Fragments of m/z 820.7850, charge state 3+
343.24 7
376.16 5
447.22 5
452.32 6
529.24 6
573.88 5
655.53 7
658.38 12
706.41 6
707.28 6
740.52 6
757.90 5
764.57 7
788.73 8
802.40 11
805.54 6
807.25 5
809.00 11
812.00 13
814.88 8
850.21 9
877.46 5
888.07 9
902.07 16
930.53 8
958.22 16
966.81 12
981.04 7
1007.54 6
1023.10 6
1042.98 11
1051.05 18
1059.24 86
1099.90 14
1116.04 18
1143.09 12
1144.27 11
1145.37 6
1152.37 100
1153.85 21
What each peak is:
y1	376.16
y2	447.22
y4(2+)	452.32
b3	529.24
y6(2+)	573.88
y7(2+)	655.53
b4	658.38
y9(2+)	740.52
parent-H2O(3+)	814.88
y11(2+)	902.07
b12(2+)	958.22
y12(2+)	966.81
b13(2+)	1007.54
y13(2+)	1023.10
b14(2+)	1042.98
Match: (+229.16)-DALEYC(+57.02)GLYNEK(+229.16)VAK(+229.16), probability 99%
Modified residues: a TMT 6/10/11-plex tag on the N-terminus, carbamidomethylation on C6, a TMT 6/10/11-plex tag on K12 and a TMT 6/10/11-plex tag on K15
Molecular formula: C102[13C]12H181N22[15N]3O32S
Monoisotopic mass: 2459.3339 Da
Matched intensity: 24%
Bond coverage: 10 of 14
Precursor neutral mass: 2459.333 Da

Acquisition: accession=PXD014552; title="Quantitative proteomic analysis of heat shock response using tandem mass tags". Sample from Saccharomyces cerevisiae. Recorded for this sample: run type: fraction series; method: TMT 2-plex, multinotch SPS-MS3, Orbitrap Fusion; fraction: super-fraction 5. Fragments were measured at unit resolution, so match them within 0.5 m/z.